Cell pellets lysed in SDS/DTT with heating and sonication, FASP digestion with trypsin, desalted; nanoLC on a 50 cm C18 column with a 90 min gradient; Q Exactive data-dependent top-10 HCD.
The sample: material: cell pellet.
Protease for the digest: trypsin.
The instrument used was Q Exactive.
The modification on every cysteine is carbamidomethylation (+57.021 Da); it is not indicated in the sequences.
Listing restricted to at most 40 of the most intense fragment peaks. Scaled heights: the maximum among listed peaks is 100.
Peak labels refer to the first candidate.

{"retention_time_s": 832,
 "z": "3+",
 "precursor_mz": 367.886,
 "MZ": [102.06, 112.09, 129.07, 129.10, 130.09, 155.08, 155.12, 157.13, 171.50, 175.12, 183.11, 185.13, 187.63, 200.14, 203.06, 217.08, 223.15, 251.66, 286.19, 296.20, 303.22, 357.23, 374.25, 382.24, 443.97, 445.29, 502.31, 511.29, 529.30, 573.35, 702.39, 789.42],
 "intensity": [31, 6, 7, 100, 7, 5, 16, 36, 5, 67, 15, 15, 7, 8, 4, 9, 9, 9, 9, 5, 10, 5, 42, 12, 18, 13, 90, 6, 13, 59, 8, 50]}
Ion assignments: 102.06 E immonium, 112.09 R-NH3 immonium, 129.07 int(AG), 157.13 int(AL-CO), 175.12 y1, 183.11 b2-NH3, 185.13 int(AL), 187.63 y3^2, 200.14 b2, 217.08 int(SE), 223.15 y4^2, 251.66 y5^2, 286.19 y2-NH3, 296.20 b3-NH3, 303.22 y2, 357.23 y3-NH3, 374.25 y3, 382.24 b4-H2O, 445.29 y4, 502.31 y5, 511.29 b5-H2O, 529.30 b5, 573.35 y6, 702.39 y7, 789.42 y8
Matches:
1. KALSEAGAAKR	0.99
Molecular formula: C46H84N16O15
Calculated monoisotopic mass: 1100.6302 Da
Bond coverage: 9 of 10
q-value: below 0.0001
From protein: Glucose-6-phosphate isomerase (pgi, A0A0B7H033)
Observed mass: 1100.636 Da